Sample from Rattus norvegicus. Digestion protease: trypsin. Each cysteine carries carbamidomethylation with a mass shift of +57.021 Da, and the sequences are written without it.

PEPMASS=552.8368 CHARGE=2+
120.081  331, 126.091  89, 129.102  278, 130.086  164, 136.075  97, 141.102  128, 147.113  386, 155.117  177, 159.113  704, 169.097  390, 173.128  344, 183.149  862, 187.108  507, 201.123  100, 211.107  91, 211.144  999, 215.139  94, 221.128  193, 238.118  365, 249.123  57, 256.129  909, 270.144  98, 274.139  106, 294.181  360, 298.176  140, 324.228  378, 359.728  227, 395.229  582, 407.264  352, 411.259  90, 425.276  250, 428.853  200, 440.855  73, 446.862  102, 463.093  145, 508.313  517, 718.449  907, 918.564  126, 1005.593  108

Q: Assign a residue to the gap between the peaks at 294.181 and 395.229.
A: The peaks are 101.048 apart, matching threonine (T) with residue mass 101.048.

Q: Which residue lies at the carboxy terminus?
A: Lysine, symbol K.

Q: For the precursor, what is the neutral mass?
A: Evaluating 2 × (m/z − 1.00728) gives 1103.659 Da.

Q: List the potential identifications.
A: VSSLPIITFK (0.99)

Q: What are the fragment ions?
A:
m/z 211.144: int(LP)
m/z 256.129: b3-18
m/z 718.449: y6
m/z 183.149: int(LP-28)
m/z 159.113: a2
m/z 395.229: y3
m/z 508.313: y4
m/z 187.108: b2
m/z 169.097: b2-18
m/z 147.113: y1
m/z 324.228: int(LPI)
m/z 294.181: y2
m/z 407.264: y7-18^2+
m/z 173.128: int(SL-28)
m/z 120.081: Imm-F
m/z 129.102: y1-18
m/z 425.276: int(PIIT)
m/z 359.728: y6^2+
m/z 221.128: int(TF-28)
m/z 130.086: y1-17
m/z 298.176: int(SLP)
m/z 918.564: y8
m/z 1005.593: y9
m/z 274.139: b3
m/z 201.123: int(SL)
m/z 215.139: int(IT)
m/z 411.259: int(SLPI)
m/z 249.123: int(TF)

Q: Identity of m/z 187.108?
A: m/z 187.108 is b2: the first 2 residues (VS), charge 1+.